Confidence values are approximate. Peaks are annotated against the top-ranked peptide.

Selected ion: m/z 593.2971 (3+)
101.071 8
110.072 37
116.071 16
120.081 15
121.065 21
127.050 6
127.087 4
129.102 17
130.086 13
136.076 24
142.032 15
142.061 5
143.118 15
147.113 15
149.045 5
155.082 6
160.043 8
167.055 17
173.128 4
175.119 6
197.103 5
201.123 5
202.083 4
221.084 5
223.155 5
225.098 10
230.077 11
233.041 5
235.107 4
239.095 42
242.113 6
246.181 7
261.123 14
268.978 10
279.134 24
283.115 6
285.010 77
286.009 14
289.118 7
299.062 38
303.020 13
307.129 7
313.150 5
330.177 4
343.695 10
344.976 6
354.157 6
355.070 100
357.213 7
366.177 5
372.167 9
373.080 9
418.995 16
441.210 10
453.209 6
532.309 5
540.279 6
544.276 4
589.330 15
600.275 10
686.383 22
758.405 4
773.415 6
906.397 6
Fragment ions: [(147.113, "y1 +K"), (246.181, "y2 +V"), (532.309, "y5 +SAQ"), (589.330, "y6 +G"), (686.383, "y7 +P"), (343.695, "y7++"), (773.415, "y8 +S"), (307.129, "b2 +(ac)-TY"), (906.397, "b7"), (129.102, "y1-H2O"), (130.086, "y1-NH3"), (357.213, "y3-NH3"), (289.118, "b2-H2O"), (116.071, "a1"), (279.134, "a2"), (242.113, "internal SPG"), (313.150, "internal PGSA"), (354.157, "internal FSH-H2O"), (366.177, "internal HID"), (372.167, "internal FSH"), (441.210, "internal PGSAQ"), (453.209, "internal SHID"), (540.279, "internal PGSAQV"), (101.071, "Q immonium"), (110.072, "H immonium"), (120.081, "F immonium"), (136.076, "Y immonium")]
ID: (ac)-TYFSHIDVSPGSAQVK, 0.90
Share of listed intensity explained: 37%
Bonds covered: 8 of 15
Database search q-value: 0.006
Observed mass: 1776.869 Da
Stretches of unproven order: T1-Y2, F3-D7, S12-Q14

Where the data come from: Sample organism: Rattus norvegicus. Sample details: method: nanoLC-MS/MS, data-dependent acquisition, label-free. Proteins were proteolysed with trypsin.